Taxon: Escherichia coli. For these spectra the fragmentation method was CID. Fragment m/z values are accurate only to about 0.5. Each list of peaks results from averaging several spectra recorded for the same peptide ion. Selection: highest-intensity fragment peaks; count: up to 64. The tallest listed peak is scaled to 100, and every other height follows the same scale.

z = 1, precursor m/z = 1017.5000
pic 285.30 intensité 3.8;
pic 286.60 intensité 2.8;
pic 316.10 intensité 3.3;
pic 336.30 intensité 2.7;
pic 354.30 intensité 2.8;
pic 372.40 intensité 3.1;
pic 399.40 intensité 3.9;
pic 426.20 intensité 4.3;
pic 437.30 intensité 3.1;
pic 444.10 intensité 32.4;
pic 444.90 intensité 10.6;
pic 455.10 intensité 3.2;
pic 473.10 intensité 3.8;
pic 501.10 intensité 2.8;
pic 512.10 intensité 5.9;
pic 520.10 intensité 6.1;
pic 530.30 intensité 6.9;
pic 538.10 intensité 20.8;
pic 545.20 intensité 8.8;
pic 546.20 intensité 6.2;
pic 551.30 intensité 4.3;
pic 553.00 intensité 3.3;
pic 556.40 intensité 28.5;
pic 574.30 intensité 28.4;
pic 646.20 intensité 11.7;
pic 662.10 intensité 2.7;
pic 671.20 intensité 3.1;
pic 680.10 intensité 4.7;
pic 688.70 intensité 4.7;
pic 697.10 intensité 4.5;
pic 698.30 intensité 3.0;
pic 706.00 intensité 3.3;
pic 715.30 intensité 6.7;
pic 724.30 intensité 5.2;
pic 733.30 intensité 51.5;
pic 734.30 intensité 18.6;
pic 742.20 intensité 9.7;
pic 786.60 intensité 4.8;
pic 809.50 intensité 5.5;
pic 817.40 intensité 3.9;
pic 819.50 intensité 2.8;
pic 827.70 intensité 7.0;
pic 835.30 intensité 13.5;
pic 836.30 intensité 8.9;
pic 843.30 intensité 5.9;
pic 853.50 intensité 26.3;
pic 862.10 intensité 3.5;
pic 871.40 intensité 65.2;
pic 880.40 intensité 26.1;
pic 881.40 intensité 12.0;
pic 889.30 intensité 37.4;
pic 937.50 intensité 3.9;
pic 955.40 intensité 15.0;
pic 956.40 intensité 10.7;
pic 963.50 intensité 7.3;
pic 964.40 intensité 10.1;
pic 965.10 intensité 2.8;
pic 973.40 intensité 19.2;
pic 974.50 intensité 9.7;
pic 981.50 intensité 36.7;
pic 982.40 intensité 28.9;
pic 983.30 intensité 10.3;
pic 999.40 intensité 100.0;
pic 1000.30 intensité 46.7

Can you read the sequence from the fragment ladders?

Given a precursor m/z of 1017.5000 and a charge of 1+, the neutral mass equals 1016.493 Da.

Series: y; read from: C-terminus; start: water plus a proton (19.018):
y ion 444.10: +425.08 = a stretch that the mass alone does not identify
y ion 545.20: +101.10 = T
y ion 646.20: +101.00 = T
y ion 733.30: +87.10 = S
y ion 880.40: +147.10 = F
Last y ion to MH+: 137.10 = H

b ions in order from the N-terminus, measured from a proton (1.007):
b ion 574.30: +573.29 = a stretch that the mass alone does not identify
b ion 742.20: +167.90 = possibly A + P (order not shown)
b ion 871.40: +129.20 = E
The gap from the last b ion to the whole peptide (MH+, less water) is 128.09, which corresponds to K/Q

Partial sequence: HFSTT<gap 167.90>E(K/Q).

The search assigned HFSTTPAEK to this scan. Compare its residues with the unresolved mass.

PA weighs 168.090, for the gap of 167.90.
Whole peptide: calculated 1016.493 Da, measured 1016.493.

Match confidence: very strong, 99%
Annotated peaks:
ion	m/z
y_4	444.10
y_5	545.20
b_5	574.30
y_6	646.20
y_7	733.30
y_7 13C	734.30
b_7	742.20
b_8-H2O	853.50
b_8	871.40
y_8	880.40
y_8 13C	881.40
precursor-H2O	999.40